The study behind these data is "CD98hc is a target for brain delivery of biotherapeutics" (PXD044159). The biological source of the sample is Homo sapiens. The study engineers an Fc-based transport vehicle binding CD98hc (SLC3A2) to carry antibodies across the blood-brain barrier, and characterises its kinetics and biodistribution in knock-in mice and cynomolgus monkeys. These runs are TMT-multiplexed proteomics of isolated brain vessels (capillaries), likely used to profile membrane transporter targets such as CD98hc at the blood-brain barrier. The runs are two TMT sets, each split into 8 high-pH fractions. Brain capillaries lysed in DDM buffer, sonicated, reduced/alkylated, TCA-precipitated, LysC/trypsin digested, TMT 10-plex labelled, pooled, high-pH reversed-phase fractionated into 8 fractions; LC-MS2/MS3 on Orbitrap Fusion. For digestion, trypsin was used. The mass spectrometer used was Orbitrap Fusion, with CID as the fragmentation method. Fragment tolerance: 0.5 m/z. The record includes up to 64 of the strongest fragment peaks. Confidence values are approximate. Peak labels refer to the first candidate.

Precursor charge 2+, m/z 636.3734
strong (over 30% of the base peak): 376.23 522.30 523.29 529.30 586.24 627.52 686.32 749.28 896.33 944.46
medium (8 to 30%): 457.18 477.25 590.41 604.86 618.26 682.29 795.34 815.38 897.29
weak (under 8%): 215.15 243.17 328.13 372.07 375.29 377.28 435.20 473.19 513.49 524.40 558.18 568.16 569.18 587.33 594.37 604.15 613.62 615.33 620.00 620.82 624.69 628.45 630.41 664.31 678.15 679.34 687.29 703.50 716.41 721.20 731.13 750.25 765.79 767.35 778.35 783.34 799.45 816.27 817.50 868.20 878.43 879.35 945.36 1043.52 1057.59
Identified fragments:
y1+ +K[TMT6plex]: 376.23
y2+ +T: 477.25
y3+ +L: 590.41
y4+ +L: 703.50
y7+ +PEN: 1043.52
y7++: 522.30
b5+: 569.18
b6+ +L: 682.29
b7+ +L: 795.34
b8+ +T: 896.33
y5-H2O+: 799.45
b6-H2O+: 664.31
b7-NH3+: 778.35
b8-H2O+: 878.43
b8-NH3+: 879.35
a7+: 767.35
prec-H2O++: 627.52
y1+ 13C: 377.28
b8+ 13C: 897.29
Top hit: DLPENLLTK[TMT6plex] [almost certain]
Modifications: a TMT 6/10/11-plex tag on K9
Calculated mass: 1270.7336 Da
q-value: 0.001
Species: Homo sapiens
Observed mass: 1270.732 Da
Order not fixed by the main ion series: D1-L2, P3-N5